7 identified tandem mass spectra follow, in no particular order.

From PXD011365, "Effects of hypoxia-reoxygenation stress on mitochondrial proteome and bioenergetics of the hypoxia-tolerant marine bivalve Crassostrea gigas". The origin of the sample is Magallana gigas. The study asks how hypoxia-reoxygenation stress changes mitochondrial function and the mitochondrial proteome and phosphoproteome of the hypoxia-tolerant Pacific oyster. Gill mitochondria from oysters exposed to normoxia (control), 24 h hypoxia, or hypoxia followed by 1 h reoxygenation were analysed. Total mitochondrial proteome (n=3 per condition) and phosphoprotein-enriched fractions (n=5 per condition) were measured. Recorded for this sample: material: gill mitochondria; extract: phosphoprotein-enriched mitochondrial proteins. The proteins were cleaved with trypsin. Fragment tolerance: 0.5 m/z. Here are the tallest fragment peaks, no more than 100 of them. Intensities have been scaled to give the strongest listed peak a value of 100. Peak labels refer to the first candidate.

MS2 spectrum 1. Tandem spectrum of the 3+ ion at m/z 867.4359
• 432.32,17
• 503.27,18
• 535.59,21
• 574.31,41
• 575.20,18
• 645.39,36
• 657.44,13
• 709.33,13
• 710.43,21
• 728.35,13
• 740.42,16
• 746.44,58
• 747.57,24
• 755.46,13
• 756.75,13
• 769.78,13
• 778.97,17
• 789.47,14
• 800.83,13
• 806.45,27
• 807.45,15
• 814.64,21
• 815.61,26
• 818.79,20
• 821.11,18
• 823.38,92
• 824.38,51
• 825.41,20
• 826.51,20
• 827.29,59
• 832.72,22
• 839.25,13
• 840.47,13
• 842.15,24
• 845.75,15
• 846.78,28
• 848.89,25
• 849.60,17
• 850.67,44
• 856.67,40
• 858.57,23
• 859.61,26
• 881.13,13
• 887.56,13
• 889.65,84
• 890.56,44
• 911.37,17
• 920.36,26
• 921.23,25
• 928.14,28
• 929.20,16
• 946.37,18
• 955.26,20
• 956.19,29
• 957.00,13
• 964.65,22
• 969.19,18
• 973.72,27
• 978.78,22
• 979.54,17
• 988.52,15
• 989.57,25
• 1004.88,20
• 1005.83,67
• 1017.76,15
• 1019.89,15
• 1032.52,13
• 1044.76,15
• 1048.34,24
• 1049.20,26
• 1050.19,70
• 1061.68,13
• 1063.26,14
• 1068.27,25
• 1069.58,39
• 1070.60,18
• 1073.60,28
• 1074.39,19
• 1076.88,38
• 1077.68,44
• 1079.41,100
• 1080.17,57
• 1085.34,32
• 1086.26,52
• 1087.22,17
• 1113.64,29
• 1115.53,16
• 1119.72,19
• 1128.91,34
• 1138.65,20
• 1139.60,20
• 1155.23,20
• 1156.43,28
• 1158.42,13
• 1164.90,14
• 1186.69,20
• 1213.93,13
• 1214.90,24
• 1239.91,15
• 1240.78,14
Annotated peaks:
432.32  y_4
503.27  y_5 +A
574.31  y_6 +A
645.39  y_7 +A
746.44  y_8 +T
859.61  y_9 +I
1069.58  y_11 +PL
889.65  y_17^2+
823.38  b_7
920.36  b_8 +P
928.14  b_16^2+
1085.34  b_20^2+
1128.91  b_21^2+ +S
728.35  y_8-H2O
575.20  y_6 isotope
747.57  y_8 isotope
824.38  b_7 isotope
1070.60  y_11 isotope
Interpretation: IYFGDNIPSMFMDPLITAAASAVR
Certainty: high
Modifications: none; Molecular formula: C118H182N28O34S2; Calculated mass: 2599.2815 Da; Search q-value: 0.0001; Measured neutral mass: 2599.286 Da

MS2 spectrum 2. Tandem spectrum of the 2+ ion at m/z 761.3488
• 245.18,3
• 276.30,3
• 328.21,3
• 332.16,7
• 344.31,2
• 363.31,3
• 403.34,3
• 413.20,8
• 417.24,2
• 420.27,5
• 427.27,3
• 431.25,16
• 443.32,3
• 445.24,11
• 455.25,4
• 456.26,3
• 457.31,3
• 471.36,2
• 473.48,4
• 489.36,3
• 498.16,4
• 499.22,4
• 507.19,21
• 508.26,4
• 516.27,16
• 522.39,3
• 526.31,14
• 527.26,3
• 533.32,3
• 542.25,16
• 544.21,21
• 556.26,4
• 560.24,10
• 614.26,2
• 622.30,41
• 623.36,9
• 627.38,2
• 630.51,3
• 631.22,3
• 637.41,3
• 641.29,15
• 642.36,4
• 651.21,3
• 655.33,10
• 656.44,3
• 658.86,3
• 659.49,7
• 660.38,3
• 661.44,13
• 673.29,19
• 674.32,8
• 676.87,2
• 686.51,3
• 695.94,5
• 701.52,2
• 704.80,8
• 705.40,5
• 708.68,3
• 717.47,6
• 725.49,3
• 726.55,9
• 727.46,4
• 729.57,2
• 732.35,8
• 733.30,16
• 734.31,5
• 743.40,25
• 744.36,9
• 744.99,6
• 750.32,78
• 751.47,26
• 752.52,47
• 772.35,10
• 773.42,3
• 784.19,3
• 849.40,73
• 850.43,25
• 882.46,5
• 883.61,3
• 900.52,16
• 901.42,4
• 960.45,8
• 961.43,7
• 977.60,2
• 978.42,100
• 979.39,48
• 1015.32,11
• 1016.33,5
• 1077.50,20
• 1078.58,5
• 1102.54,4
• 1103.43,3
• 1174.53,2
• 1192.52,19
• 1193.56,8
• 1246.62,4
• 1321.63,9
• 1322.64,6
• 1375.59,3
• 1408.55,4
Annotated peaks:
363.31  y_3 +SEK
420.27  y_4 +G
507.19  y_5 +S
622.30  y_6 +D
750.32  y_7 +Q
849.40  y_8 +V
978.42  y_9 +E
1077.50  y_10 +V
1192.52  y_11 +D
1321.63  y_12 +E
661.44  y_12^2+
1408.55  y_13 +S
704.80  y_13^2+
445.24  b_4
544.21  b_5 +V
673.29  b_6 +E
772.35  b_7 +V
900.52  b_8 +Q
1015.32  b_9 +D
1102.54  b_10 +S
1246.62  b_12 +GS
1375.59  b_13 +E
732.35  y_7-H2O
733.30  y_7-NH3
960.45  y_9-H2O
1174.53  y_11-H2O
427.27  b_4-H2O
526.31  b_5-H2O
655.33  b_6-H2O
882.46  b_8-H2O
417.24  a_4
516.27  a_5
752.52  p-H2O^2+
508.26  y_5 isotope
623.36  y_6 isotope
656.44  b_6-H2O isotope
674.32  b_6 isotope
734.31  y_7-NH3 isotope
751.47  y_7 isotope
773.42  b_7 isotope
850.43  y_8 isotope
883.61  b_8-H2O isotope
901.42  b_8 isotope
979.39  y_9 isotope
1016.33  b_9 isotope
1078.58  y_10 isotope
1103.43  b_10 isotope
1193.56  y_11 isotope
1322.64  y_12 isotope
Interpretation: ISEDVEVQDSGSEK
Certainty: very high
Modifications: none; Molecular formula: C61H100N16O29; Calculated mass: 1520.6842 Da; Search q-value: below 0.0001; Measured neutral mass: 1520.683 Da

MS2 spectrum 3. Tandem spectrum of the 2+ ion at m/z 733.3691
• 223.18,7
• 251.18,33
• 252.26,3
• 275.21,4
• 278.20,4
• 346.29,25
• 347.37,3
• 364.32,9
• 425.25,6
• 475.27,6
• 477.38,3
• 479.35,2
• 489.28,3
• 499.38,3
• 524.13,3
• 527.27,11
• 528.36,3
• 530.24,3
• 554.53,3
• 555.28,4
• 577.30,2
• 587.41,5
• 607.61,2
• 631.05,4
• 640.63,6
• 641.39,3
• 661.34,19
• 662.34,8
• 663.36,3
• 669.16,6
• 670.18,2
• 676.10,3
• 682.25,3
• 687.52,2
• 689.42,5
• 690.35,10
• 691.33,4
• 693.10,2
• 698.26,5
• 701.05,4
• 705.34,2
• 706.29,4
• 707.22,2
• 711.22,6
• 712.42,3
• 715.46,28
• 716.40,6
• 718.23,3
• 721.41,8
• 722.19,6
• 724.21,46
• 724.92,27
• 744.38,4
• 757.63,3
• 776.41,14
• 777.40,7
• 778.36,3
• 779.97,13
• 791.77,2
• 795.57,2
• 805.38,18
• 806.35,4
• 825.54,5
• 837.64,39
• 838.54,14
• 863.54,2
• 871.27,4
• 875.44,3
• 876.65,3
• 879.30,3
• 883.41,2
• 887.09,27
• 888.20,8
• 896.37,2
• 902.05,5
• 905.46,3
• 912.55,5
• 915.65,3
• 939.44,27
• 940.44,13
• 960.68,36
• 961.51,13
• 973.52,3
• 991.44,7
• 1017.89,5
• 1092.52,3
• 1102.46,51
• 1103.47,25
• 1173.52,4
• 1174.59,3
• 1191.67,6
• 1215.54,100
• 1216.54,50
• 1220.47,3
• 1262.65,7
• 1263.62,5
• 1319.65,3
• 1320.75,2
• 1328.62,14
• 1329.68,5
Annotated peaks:
275.21  y_3 +AGK
475.27  y_5 +TV
661.34  y_7 +GE
776.41  y_8 +D
939.44  y_9 +Y
1102.46  y_10 +Y
1215.54  y_11 +L
1328.62  y_12 +L
251.18  b_2 +HL
364.32  b_3 +L
527.27  b_4 +Y
690.35  b_5 +Y
805.38  b_6 +D
991.44  b_8 +GE
1092.52  b_9 +T
1191.67  b_10 +V
1262.65  b_11 +A
1319.65  b_12 +G
346.29  b_3-H2O
973.52  b_8-H2O
1173.52  b_10-H2O
223.18  a_2
499.38  a_4
724.21  p-H2O^2+
528.36  b_4 isotope
691.33  b_5 isotope
806.35  b_6 isotope
940.44  y_9 isotope
1103.47  y_10 isotope
1174.59  b_10-H2O isotope
1216.54  y_11 isotope
1263.62  b_11 isotope
1320.75  b_12 isotope
1329.68  y_12 isotope
Interpretation: HLLYYDGETVAGK
Certainty: very high
Modifications: none; Molecular formula: C67H100N16O21; Calculated mass: 1464.7249 Da; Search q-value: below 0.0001; Measured neutral mass: 1464.724 Da

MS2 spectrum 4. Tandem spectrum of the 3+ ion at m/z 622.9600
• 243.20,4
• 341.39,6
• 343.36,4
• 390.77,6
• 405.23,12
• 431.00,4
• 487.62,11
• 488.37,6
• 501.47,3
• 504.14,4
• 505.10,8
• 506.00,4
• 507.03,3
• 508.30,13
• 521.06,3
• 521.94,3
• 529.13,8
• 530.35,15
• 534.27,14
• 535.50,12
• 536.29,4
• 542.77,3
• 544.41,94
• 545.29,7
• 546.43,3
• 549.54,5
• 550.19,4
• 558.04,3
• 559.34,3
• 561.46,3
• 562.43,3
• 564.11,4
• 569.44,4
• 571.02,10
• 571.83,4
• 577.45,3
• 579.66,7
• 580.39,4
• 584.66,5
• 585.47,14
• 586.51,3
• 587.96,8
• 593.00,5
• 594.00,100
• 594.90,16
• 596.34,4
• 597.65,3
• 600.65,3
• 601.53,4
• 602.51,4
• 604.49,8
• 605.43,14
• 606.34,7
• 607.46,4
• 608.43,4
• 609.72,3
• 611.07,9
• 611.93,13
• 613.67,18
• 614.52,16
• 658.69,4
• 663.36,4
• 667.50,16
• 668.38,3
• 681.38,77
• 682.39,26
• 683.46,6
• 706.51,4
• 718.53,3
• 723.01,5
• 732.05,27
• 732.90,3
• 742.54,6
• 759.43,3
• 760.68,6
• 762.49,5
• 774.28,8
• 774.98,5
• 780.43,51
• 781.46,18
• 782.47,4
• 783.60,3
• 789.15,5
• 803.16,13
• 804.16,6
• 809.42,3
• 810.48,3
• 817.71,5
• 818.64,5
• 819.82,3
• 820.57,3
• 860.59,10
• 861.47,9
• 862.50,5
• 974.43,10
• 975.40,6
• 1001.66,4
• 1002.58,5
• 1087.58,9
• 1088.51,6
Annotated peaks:
405.23  y_5
534.27  y_6 +E
681.38  y_7 +F
780.43  y_8 +V
390.77  y_8^2+
974.43  b_8
487.62  b_8^2+
1087.58  b_9 +L
544.41  b_9^2+
594.00  b_10^2+ +V
667.50  b_11^2+ +F
732.05  b_12^2+ +E
663.36  y_7-H2O
682.39  y_7 isotope
781.46  y_8 isotope
975.40  b_8 isotope
1088.51  b_9 isotope
Interpretation: DHSFPFENLVFEGGGSK
Certainty: very high
Modifications: none; Molecular formula: C85H119N21O27; Calculated mass: 1865.8584 Da; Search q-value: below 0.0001; Measured neutral mass: 1865.858 Da

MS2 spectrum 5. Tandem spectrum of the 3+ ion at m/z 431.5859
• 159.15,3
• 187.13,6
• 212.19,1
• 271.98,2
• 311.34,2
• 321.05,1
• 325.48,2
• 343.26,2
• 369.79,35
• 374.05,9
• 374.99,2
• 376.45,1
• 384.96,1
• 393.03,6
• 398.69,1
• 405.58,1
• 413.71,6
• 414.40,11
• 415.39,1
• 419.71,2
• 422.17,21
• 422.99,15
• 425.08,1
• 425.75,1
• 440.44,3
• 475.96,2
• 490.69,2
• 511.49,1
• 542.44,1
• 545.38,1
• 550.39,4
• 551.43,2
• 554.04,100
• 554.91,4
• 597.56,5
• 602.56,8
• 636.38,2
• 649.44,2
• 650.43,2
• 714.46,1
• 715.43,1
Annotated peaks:
414.40  y_4
554.04  y_10^2+
369.79  y_10^3+
597.56  y_11^2+ +S
187.13  b_2 +VS
475.96  b_9^2+
422.17  b_4-H2O
159.15  a_2
415.39  y_4 isotope
Interpretation: VSPRPTLQAAPR
Certainty: very high
Modifications: none; Molecular formula: C56H97N19O16; Calculated mass: 1291.7361 Da; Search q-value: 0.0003; Measured neutral mass: 1291.736 Da

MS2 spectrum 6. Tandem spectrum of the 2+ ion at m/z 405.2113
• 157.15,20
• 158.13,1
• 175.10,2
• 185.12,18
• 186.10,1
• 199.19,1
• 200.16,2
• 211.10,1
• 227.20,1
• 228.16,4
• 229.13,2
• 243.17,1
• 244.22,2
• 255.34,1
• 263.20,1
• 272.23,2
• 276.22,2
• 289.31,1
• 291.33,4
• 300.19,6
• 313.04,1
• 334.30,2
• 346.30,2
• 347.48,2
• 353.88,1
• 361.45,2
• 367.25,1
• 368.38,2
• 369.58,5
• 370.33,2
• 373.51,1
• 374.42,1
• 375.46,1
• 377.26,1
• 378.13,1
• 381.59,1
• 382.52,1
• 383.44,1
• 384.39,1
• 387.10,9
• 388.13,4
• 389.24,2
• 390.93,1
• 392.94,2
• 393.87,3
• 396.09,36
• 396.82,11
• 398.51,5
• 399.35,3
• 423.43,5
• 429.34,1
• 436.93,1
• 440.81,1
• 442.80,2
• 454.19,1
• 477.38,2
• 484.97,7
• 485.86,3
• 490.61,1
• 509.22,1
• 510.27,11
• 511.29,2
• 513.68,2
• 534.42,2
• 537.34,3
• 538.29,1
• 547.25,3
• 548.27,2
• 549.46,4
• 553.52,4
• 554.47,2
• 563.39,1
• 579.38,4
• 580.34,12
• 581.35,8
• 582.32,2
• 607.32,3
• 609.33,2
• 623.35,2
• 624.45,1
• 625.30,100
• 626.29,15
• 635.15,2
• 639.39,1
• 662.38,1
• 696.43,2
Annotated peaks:
175.10  y_1 +R
276.22  y_2 +T
510.27  y_4 +SF
625.30  y_5 +D
185.12  b_2 +AI
300.19  b_3 +D
387.10  b_4 +S
157.15  a_2 or y_1-H2O
396.09  p-H2O^2+
511.29  y_4 isotope
626.29  y_5 isotope
Interpretation: AIDSFTR
Certainty: very high
Modifications: none; Molecular formula: C35H56N10O12; Calculated mass: 808.4079 Da; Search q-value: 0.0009; Measured neutral mass: 808.408 Da

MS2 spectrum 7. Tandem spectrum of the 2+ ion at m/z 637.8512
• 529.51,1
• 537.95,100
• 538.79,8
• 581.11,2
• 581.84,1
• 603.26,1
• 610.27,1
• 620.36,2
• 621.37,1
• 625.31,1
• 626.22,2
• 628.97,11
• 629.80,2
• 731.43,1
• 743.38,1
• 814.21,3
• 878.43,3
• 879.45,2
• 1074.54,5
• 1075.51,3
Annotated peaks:
878.43  y_7
1074.54  y_9 +PV
537.95  y_9^2+
628.97  p-H2O^2+
879.45  y_7 isotope
1075.51  y_9 isotope
Interpretation: LSPVFQDLLDK
Certainty: very high
Modifications: none; Molecular formula: C59H95N13O18; Calculated mass: 1273.6918 Da; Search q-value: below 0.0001; Measured neutral mass: 1273.688 Da